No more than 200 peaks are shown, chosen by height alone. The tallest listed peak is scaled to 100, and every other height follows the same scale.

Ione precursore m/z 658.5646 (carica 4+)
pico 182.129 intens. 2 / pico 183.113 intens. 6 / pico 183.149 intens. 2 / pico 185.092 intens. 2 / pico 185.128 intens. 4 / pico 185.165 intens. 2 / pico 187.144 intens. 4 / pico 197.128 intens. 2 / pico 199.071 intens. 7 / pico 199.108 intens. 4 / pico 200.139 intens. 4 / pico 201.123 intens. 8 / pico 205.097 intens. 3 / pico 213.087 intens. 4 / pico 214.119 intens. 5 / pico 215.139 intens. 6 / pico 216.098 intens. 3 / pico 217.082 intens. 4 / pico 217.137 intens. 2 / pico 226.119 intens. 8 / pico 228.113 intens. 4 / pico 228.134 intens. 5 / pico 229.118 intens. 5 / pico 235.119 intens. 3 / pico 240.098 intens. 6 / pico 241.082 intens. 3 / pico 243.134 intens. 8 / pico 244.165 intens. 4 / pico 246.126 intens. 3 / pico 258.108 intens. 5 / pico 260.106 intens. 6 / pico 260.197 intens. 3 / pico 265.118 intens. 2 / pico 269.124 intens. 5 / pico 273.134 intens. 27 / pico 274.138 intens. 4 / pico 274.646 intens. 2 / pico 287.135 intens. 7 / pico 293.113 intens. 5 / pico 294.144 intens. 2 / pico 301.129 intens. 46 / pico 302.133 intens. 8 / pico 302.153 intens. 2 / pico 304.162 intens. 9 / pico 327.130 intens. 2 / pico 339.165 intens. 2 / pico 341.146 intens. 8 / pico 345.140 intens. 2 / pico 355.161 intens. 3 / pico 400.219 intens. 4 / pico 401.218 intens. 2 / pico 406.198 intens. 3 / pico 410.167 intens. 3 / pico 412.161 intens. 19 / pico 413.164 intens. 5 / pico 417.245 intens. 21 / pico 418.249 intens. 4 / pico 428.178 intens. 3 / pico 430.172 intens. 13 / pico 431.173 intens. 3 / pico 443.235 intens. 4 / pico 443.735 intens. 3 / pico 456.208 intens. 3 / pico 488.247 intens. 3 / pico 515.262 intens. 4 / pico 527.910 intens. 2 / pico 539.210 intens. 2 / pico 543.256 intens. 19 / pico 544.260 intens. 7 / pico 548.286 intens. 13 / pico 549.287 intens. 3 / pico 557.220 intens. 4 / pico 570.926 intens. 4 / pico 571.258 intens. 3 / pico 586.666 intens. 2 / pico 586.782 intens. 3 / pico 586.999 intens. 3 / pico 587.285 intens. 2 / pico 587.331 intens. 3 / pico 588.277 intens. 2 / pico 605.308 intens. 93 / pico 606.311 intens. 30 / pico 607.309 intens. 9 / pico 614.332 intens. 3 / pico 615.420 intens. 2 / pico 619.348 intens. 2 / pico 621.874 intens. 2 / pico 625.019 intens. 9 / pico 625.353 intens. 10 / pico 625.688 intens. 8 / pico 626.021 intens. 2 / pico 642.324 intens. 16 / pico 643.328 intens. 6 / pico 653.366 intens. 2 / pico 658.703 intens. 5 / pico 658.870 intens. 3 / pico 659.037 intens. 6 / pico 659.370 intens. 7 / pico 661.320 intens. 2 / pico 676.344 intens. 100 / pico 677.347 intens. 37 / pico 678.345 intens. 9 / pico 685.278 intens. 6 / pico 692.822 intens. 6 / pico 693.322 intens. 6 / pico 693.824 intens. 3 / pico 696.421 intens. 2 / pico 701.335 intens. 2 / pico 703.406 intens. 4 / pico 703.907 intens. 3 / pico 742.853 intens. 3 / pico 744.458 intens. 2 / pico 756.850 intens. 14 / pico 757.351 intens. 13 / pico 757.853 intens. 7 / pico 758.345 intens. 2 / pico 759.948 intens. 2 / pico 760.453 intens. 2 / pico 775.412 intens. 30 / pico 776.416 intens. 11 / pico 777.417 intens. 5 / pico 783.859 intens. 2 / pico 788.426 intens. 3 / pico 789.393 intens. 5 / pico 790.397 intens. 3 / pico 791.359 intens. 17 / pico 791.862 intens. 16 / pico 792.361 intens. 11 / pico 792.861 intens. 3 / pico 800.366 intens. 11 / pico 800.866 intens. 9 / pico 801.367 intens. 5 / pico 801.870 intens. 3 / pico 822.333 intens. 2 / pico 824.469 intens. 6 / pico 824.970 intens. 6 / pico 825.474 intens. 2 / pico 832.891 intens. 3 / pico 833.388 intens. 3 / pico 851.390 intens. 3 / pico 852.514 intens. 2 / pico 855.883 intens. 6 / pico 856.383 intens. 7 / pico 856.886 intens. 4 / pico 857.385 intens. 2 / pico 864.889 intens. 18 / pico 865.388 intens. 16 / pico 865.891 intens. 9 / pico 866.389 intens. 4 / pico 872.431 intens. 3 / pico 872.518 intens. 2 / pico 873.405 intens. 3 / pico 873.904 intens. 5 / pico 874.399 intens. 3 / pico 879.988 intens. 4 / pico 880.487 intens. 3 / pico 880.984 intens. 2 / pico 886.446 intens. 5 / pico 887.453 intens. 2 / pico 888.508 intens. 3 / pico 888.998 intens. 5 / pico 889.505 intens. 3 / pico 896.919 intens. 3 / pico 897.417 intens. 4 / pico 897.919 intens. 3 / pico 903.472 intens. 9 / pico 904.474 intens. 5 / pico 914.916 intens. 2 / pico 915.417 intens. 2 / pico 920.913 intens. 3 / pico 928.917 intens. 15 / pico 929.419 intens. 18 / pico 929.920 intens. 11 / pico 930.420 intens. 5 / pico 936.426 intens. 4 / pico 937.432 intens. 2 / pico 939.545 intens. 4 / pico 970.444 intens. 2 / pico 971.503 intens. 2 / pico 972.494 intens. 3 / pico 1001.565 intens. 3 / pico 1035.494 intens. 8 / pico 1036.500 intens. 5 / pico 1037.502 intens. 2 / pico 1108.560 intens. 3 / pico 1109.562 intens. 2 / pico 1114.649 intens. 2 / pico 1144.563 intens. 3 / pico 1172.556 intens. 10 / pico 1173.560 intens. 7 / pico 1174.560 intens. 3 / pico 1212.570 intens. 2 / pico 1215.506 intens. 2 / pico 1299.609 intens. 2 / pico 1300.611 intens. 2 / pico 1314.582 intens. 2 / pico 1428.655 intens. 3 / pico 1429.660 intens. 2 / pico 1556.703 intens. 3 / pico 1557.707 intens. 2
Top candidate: HYEIVFM(ox)VHPDQSEQVAGMIER [0.99]
Modifications: oxidation on M7; Molecular formula: C115H175N31O36S2; Theoretical neutral mass: 2630.2257 Da; Mass error: +1.3 ppm; Explained intensity: 76%; Bonds covered: 18 of 21; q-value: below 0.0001; Protein match: Small ribosomal subunit protein bS6 (rpsF, B6EMP6); Taxon: Aliivibrio salmonicida; Neutral mass: 2630.229 Da; Residues whose order the peaks leave open: H1-Y2, P10-D11, E21-R22
Fragment annotation:
304.16 → y2+ +ER
417.25 → y3+ +I
548.29 → y4+ +M
274.65 → y4++
605.31 → y5+ +G
676.34 → y6+ +A
775.41 → y7+ +V
903.47 → y8+ +Q
301.13 → b2+ +HY
430.17 → b3+ +E
543.26 → b4+ +I
642.32 → b5+ +V
789.39 → b6+ +F
936.43 → b7+ +M(ox)
1035.49 → b8+ +V
1172.56 → b9+ +H
586.78 → b9++
692.82 → b11++ +PD
756.85 → b12++ +Q
800.37 → b13++ +S
864.89 → b14++ +E
928.92 → b15++ +Q
287.14 → y2-NH3+
400.22 → y3-NH3+
588.28 → y5-NH3+
886.45 → y8-NH3+
443.24 → y8-H2O++
412.16 → b3-H2O+
872.43 → b7-CH4SO+
971.50 → b8-CH4SO+
1108.56 → b9-CH4SO+
791.36 → b13-H2O++
855.88 → b14-H2O++
273.13 → a2+
515.26 → a4+
614.33 → a5+
1144.56 → a9+
185.09 → internal PD-CO
199.07 → internal SE-H2O
200.14 → internal QV-CO
213.09 → internal PD
215.14 → internal EI-CO
216.10 → internal QS
217.08 → internal SE
228.13 → internal QV
235.12 → internal HP
240.10 → internal EQ-H2O
243.13 → internal EI
258.11 → internal EQ
260.11 → internal AGM
265.12 → internal YE-CO
293.11 → internal YE
302.15 → internal GMI
327.13 → internal QSE-H2O
341.15 → internal PDQ
345.14 → internal QSE
406.20 → internal YEI
428.18 → internal PDQS
557.22 → internal PDQSE
685.28 → internal PDQSEQ
274.14 → a2+ iso1
302.13 → b2+ iso1
401.22 → y3-NH3+ iso1
413.16 → b3-H2O+ iso1
418.25 → y3+ iso1
431.17 → b3+ iso1
443.74 → y8-H2O++ iso1
544.26 → b4+ iso1
549.29 → y4+ iso1
587.29 → b9++ iso1
606.31 → y5+ iso1
607.31 → y5+ iso2
643.33 → b5+ iso1
677.35 → y6+ iso1
678.35 → y6+ iso2
693.32 → b11++ iso1
693.82 → b11++ iso2
757.35 → b12++ iso1
757.85 → b12++ iso2
776.42 → y7+ iso1
777.42 → y7+ iso2
790.40 → b6+ iso1
791.86 → b13-H2O++ iso1
792.36 → b13-H2O++ iso2
792.86 → b13-H2O++ iso3
800.87 → b13++ iso1
801.37 → b13++ iso2
801.87 → b13++ iso3
856.38 → b14-H2O++ iso1
856.89 → b14-H2O++ iso2
857.39 → b14-H2O++ iso3
865.39 → b14++ iso1
865.89 → b14++ iso2
866.39 → b14++ iso3
887.45 → y8-NH3+ iso1
904.47 → y8+ iso1
929.42 → b15++ iso1
929.92 → b15++ iso2
930.42 → b15++ iso3
937.43 → b7+ iso1
1036.50 → b8+ iso1
1037.50 → b8+ iso2
1109.56 → b9-CH4SO+ iso1
1173.56 → b9+ iso1
1174.56 → b9+ iso2

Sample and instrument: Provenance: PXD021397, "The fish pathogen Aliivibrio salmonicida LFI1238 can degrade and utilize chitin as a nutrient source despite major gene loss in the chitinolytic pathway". Sample: Aliivibrio salmonicida LFI1238. Proteolysis was carried out with trypsin. Fragment spectra were generated by HCD and measured on Q Exactive.